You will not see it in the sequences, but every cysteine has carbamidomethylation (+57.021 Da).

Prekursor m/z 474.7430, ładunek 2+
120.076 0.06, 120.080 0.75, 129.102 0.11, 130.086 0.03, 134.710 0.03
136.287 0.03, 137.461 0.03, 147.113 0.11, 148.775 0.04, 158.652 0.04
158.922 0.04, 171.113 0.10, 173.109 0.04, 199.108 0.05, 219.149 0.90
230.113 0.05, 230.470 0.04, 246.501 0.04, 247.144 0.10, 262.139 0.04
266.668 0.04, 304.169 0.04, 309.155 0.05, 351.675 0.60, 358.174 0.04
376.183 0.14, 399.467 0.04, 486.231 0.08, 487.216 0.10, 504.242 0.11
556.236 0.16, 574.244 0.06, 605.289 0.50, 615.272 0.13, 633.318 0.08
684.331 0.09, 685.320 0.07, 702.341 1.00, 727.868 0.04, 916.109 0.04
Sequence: VFPTQNDK
Conf.: 99%
Competing matches: none
Bond coverage: 6 of 7
Observed mass: 947.471 Da
Peak annotations: {"y6": 702.341, "a2": 219.149, "imm(F)": 120.080, "y6^2": 351.675, "y5": 605.289, "int PTQND": 556.236, "y3": 376.183, "y1-H2O": 129.102, "y4": 504.242, "y1": 147.113, "y4-NH3": 487.216, "b2": 247.144, "int PT-CO": 171.113, "y6-H2O": 684.331, "y4-H2O": 486.231, "y6-NH3": 685.320, "int PT": 199.108, "int TQ": 230.113, "y3-H2O": 358.174, "y2": 262.139, "y1-NH3": 130.086}

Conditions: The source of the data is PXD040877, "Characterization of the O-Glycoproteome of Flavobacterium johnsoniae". Derived from Flavobacterium johnsoniae UW101. The study characterises the O-glycoproteome of the gliding Bacteroidota bacterium Flavobacterium johnsoniae, identifying glycosylation sites and the major glycan structure. Cells were fractionated into membrane (cell envelope), soluble and culture fluid fractions. Each fraction was separated by SDS-PAGE into 12 bands and analysed. The sample: strain: UW101; extract: SDS-PAGE gel bands, trypsin digest. Enzyme used for proteolysis: trypsin. Spectrometer: Orbitrap Fusion Lumos.